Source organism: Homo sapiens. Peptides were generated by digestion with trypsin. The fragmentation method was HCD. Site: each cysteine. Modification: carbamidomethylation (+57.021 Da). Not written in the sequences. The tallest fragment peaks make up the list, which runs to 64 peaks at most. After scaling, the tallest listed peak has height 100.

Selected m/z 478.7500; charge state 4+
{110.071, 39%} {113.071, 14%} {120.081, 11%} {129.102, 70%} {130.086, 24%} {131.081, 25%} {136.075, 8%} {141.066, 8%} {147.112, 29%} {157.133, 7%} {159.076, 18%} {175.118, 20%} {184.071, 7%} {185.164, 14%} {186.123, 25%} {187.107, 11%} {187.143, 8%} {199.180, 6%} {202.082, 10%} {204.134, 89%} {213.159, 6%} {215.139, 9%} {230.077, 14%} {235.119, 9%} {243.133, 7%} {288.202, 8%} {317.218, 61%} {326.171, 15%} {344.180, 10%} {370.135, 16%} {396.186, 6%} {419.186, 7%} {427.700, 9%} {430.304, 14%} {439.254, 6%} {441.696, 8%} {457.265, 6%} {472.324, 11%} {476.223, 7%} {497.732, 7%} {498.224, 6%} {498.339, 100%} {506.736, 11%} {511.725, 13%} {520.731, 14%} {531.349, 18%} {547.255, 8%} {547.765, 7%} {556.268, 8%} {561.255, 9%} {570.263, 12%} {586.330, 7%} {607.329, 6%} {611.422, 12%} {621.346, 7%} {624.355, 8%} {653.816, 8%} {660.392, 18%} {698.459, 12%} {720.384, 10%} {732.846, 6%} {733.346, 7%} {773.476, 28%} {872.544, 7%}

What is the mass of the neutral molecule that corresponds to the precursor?
With 1.00728 as the proton mass, (m/z − 1.00728) × 4 = 1910.971 Da.

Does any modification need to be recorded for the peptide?
None.

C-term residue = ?
Lysine (K)

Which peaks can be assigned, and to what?
y1 +K	147.11
y2 +G	204.13
y3 +I	317.22
y4 +L	430.30
y5 +T	531.35
y6 +E	660.39
y7 +I	773.48
y8 +V	872.54
b2 +GT	159.08
b9²⁺	520.73
b10²⁺ +V	570.26
y1-H2O	129.10
y1-NH3	130.09
y2-H2O	186.12
y2-NH3	187.11
y11-H2O²⁺	624.36
b2-H2O	141.07
b4-H2O	370.14
b9-H2O²⁺	511.73
b10-H2O²⁺	561.26
b13-H2O²⁺	732.85
b13-NH3²⁺	733.35
a2	131.08
internal VI-CO	185.16
internal TL-CO	187.14
internal ND-CO	202.08
internal VI	213.16
internal TL	215.14
internal ND	230.08
internal IE	243.13
internal IET-H2O	326.17
internal IET	344.18
internal IETL	457.27
immonium H	110.07

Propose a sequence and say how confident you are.
GTNDMKQQHVIETLIGK
How sure: 90%

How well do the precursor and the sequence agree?
Compared with the calculated m/z (478.7544), the error amounts to -9.1 ppm.

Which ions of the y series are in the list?
y1, y2, y3, y4, y5, y6, y7 and y8.